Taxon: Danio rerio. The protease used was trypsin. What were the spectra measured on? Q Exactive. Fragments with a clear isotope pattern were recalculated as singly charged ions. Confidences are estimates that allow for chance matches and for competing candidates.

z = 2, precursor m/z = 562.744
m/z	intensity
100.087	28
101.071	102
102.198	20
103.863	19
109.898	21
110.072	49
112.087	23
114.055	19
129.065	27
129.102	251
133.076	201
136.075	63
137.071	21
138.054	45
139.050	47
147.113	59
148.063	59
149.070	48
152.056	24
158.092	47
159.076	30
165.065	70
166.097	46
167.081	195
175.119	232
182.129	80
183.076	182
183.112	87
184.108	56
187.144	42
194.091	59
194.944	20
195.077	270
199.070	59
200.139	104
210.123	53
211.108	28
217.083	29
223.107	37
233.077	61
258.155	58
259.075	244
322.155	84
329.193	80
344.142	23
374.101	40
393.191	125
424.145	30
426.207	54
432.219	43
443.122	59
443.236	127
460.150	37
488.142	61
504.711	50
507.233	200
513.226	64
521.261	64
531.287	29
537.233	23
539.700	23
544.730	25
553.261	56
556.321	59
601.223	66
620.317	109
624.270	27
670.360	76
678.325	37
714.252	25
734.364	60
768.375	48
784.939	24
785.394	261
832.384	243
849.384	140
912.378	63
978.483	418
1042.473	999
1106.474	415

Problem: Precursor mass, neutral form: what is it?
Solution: Taking the proton mass 1.00728 off the m/z and then multiplying by 2 gives 1123.473 Da.

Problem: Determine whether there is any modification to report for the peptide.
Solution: Reportable modification: yes; oxidation on M2 and oxidation on M8.

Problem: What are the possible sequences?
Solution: QM[+15.9949]DNLNAM[+15.9949]R
Probability correct: 99%

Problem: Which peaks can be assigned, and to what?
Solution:
175.119 y1+
322.155 y2+
393.191 y3+
507.233 y4+
620.317 y5+
734.364 y6+
849.384 y7+
158.092 y1-NH3+
258.155 y2-CH4SO+
329.193 y3-CH4SO+
443.236 y4-CH4SO+
556.321 y5-CH4SO+
670.360 y6-CH4SO+
785.394 y7-CH4SO+
259.075 b2-NH3+
374.101 b3-NH3+
488.142 b4-NH3+
601.223 b5-NH3+
101.071 a1+
112.087 imm(R-NH3)

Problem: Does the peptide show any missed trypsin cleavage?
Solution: No, none.

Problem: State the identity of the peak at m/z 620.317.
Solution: m/z 620.317 is due to y5+, that is, the last 5 residues (LNAMR), charge 1+.

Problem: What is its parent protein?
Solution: Fibrinogen alpha chain (fga, B8A5L6), residues 199 to 207.

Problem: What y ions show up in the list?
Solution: y1, y2, y3, y4, y5, y6 and y7.